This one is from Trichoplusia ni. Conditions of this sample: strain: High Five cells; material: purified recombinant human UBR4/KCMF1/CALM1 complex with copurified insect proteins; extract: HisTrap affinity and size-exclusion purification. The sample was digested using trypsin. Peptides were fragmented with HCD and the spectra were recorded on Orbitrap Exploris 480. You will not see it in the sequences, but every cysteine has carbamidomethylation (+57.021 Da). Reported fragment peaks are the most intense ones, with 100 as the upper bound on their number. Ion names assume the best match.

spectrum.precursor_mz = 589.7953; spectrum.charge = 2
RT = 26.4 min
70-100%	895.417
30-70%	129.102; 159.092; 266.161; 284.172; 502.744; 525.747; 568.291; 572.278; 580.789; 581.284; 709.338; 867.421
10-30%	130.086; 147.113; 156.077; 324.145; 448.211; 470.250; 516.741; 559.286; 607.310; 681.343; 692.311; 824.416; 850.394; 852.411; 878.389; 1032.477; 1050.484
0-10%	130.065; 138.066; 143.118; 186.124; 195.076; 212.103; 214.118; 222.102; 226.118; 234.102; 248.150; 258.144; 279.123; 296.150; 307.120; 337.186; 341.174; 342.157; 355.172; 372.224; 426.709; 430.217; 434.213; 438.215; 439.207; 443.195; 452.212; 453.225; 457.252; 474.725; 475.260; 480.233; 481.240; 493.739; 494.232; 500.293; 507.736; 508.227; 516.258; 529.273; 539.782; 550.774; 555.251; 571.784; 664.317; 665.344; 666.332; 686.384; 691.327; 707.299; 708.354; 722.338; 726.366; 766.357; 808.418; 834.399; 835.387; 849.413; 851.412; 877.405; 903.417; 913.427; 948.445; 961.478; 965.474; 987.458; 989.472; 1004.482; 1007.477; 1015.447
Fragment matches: 129.10 (y1-18) | 130.09 (y1-17) | 147.11 (y1) | 159.09 (Imm-W) | 186.12 (a2) | 214.12 (b2) | 266.16 (y2-18) | 284.17 (y2) | 296.15 (internal HW-28) | 324.15 (internal HW) | 355.17 (b6(2+)) | 439.21 (b7-18(2+)) | 448.21 (b7(2+)) | 453.23 (y3-17) | 457.25 (b4) | 470.25 (y3) | 474.73 (y7-17(2+)) | 507.74 (b8-18(2+)) | 508.23 (b8-17(2+)) | 516.74 (b8(2+)) | 539.78 (y8(2+)) | 555.25 (b5-17) | 572.28 (b5) | 580.79 (parent-18(2+)) | 581.28 (parent-17(2+)) | 607.31 (y4) | 681.34 (a6) | 691.33 (b6-18) | 692.31 (b6-17) | 709.34 (b6) | 722.34 (y5) | 867.42 (a7) | 877.41 (b7-18) | 878.39 (b7-17) | 895.42 (b7) | 948.45 (y7-17) | 965.47 (y7) | 1004.48 (a8) | 1015.45 (b8-17) | 1032.48 (b8)
Best candidate: (carb)-GISRDHWHK
Probability: 90%
Modifications: carbamylation on the N-terminus | Theoretical neutral mass: 1177.5741 Da | Intensity explained: 65% | Bonds covered: 7 of 8 | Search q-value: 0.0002 | Residues the ladder does not order: S3-R4